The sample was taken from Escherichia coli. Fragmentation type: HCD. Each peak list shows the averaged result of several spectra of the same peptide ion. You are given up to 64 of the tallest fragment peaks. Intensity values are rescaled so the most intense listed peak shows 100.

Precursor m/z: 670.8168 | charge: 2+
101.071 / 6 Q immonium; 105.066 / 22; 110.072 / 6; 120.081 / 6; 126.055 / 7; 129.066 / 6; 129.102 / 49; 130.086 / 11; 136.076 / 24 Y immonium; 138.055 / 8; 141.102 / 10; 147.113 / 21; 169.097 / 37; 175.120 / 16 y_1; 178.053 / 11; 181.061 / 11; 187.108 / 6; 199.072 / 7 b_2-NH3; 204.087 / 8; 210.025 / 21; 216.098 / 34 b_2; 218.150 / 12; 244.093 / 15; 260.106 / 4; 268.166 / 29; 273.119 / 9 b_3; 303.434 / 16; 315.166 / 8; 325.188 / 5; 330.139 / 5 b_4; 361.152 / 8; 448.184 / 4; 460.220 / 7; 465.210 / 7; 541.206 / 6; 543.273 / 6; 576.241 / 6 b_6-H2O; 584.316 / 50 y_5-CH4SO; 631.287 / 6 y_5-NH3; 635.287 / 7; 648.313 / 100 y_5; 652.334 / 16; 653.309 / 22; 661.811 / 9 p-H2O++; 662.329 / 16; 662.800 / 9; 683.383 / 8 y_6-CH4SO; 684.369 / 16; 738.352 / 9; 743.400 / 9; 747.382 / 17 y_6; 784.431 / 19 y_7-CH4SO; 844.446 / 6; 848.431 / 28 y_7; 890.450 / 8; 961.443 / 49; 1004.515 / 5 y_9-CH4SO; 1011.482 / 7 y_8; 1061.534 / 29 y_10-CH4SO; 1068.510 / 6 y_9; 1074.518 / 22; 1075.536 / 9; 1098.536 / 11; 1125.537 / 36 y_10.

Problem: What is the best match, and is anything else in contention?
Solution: SQGGYTVPTQM(ox)R 99%

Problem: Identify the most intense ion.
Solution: That's y_5 at m/z 648.313, in other words the last 5 residues (PTQMR), charge 1+.